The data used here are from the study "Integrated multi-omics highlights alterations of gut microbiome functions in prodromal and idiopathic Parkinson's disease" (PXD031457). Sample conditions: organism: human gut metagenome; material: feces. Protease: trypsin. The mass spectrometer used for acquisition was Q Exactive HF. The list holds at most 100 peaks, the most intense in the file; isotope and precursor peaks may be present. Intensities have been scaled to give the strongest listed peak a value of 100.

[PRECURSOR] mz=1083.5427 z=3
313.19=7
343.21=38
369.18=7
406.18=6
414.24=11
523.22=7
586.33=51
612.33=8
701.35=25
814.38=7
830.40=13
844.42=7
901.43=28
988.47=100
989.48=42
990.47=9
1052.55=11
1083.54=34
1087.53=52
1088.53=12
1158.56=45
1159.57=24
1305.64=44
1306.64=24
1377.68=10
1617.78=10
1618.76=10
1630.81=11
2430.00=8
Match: AIQGTEFEGLKDVLEGPSAFAVSAEDATAPAR at M+1 90%
Molecular formula: C142H223N37O50
Neutral mass: 3247.606 Da (M+1 peak)
Residues the ladder does not order: A1-Q3, G4-E15, P17-A19, A27-T28, P30-R32
Assigned peaks: y3 = 343.21 | y4 = 414.24 | y6 = 586.33 | y7 = 701.35 | y8 = 830.40 | y9 = 901.43 | y10 = 988.47 | y11 = 1087.53 | y12 = 1158.56 | y13 = 1305.64 | y17 = 1617.78 | b3 = 313.19 | b15 = 1630.81 | b16^2+ = 844.42 | y10 M+1 = 989.48 | y11 M+1 = 1088.53 | y12 M+1 = 1159.57 | y13 M+1 = 1306.64